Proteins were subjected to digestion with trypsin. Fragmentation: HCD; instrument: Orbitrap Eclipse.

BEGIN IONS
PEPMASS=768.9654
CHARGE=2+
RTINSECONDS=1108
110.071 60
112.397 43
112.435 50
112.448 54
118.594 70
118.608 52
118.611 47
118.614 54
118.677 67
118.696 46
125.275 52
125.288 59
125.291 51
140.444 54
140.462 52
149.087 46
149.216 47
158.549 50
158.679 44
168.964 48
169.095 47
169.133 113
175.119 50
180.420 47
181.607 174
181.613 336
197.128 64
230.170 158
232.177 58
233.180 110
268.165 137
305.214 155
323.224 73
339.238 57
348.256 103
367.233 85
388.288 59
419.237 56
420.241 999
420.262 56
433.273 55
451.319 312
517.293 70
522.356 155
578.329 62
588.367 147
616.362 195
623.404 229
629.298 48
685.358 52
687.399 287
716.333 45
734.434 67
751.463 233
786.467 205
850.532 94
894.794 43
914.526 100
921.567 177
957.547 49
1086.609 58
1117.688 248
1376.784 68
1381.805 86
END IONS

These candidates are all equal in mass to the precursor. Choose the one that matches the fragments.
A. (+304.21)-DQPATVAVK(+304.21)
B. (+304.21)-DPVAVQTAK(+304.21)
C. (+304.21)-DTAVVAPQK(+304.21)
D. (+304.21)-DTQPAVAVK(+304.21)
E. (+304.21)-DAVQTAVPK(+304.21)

Answer: B ((+304.21)-DPVAVQTAK(+304.21)). Matched b and y ions: 4 for A, 14 for B, 4 for C, 4 for D and 4 for E.

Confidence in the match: very strong, 99%
Annotation: PV-CO internal (169.133), PV internal (197.128), PVA internal (268.165), whole tag (305.214), y4-H2O++ (367.233), b1 (420.241), y1 (451.319), b2 (517.293), y2 (522.356), a3 (588.367), b3 (616.362), y3 (623.404), b4 (687.399), y4-NH3 (734.434), y4 (751.463), b5 (786.467), y5 (850.532), b6 (914.526), y6 (921.567), b8 (1086.609), y8 (1117.688)